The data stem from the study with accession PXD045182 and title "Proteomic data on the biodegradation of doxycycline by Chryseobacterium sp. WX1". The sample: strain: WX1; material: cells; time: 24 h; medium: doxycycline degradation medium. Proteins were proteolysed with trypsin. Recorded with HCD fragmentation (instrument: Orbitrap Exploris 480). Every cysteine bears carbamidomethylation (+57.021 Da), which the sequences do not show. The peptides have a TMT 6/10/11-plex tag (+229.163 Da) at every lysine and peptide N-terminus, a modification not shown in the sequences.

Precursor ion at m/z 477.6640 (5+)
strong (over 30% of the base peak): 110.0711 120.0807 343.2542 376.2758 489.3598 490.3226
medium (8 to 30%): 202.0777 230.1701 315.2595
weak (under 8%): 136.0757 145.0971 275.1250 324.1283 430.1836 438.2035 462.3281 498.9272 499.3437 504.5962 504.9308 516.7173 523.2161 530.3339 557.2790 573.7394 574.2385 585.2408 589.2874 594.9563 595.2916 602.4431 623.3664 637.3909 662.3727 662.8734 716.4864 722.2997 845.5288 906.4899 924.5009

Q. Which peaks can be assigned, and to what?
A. 376.2758 [y1 +K] | 489.3598 [y2 +I] | 602.4431 [y3 +I] | 716.4864 [y4 +N] | 845.5288 [y5 +E] | 662.3727 [y9^2+] | 343.2542 [b1 +I] | 490.3226 [b2 +F] | 637.3909 [b3 +F] | 924.5009 [b6 +TAD] | 594.9563 [b13^3+] | 906.4899 [b6-H2O] | 315.2595 [a1] | 462.3281 [a2] | 275.1250 [internal HH] | 324.1283 [internal ADH] | 110.0711 [H immonium] | 120.0807 [F immonium] | 230.1701 [tag ion] | 662.8734 [y9^2+ 13C]

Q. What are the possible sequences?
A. IFFTADHHFGHENIIK (confidence 0.99)

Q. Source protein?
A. Metallophosphoesterase family protein (CRDW_34270, A0ABM8KAI7, Chryseobacterium gambrini), residues 5 to 20 (other genes whose proteins hold it: 2).